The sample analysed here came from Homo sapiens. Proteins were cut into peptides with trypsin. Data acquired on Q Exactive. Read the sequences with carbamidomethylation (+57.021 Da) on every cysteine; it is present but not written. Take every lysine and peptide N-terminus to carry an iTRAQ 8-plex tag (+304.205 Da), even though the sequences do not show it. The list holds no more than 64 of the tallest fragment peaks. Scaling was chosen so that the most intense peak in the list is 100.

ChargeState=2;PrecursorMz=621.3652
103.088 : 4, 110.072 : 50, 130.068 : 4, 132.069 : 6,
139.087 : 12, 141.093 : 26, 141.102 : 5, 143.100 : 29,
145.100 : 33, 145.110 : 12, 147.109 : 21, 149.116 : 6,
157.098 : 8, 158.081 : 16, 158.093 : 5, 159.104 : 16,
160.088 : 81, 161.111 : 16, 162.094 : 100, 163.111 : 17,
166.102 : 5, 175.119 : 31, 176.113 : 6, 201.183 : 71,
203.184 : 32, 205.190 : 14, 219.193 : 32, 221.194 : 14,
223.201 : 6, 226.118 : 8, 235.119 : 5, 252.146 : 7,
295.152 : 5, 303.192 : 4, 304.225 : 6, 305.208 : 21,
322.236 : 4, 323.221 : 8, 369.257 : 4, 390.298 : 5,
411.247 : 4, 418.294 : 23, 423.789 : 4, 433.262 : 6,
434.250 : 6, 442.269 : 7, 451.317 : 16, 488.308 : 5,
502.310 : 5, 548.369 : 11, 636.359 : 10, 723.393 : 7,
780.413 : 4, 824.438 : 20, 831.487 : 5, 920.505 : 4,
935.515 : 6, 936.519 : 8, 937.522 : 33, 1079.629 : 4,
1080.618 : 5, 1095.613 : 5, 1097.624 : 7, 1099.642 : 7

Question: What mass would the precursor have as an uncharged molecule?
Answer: It is 1240.716 Da, since (m/z − 1.00728) × 2 gives that value.

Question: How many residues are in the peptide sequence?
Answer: Residues: 8.

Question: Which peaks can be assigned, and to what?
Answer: [(175.119, "y1 +R"), (411.247, "y3 +VH"), (636.359, "y5 +PQ"), (723.393, "y6 +S"), (824.438, "y7 +T"), (418.294, "b1 +I"), (831.487, "b5"), (158.093, "y1-NH3"), (295.152, "y2-NH3"), (390.298, "a1"), (110.072, "imm H")]

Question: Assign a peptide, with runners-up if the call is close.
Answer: ITSPQVHR
Reliability: 99%
Other contenders: nothing close

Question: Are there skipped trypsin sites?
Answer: None present.

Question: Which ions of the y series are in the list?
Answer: y1, y3, y5, y6 and y7.